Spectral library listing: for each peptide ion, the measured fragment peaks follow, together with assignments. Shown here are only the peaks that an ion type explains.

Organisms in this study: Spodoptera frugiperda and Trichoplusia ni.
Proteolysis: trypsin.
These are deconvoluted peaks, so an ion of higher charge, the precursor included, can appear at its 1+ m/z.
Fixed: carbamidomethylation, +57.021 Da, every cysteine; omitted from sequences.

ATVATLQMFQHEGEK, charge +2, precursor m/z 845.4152
173.092[267] "b2",
254.150[999] "b3-H2O",
272.161[307] "b3",
426.243[215] "b5-H2O",
599.279[282] "y5",
727.350[180] "y6",
874.412[659] "y7",
1005.460[532] "y8",
1116.471[530] "y9-NH3",
1133.509[774] "y9",
1246.599[616] "y10",
1347.615[598] "y11",
1418.661[471] "y12"
Confidence in the match: 0.99

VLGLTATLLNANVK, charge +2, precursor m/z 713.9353
185.165[529] "a2",
213.160[340] "b2",
270.181[613] "b3",
341.217[97] "internal-LLN",
360.225[99] "y3",
545.300[202] "y5",
658.392[234] "y6",
771.474[241] "y7",
872.518[396] "y8",
943.564[467] "y9",
1027.593[83] "y10-NH3",
1044.603[999] "y10",
1140.677[98] "y11-NH3",
1196.708[104] "y12-H2O",
1214.718[396] "y12"
Confidence in the match: 0.99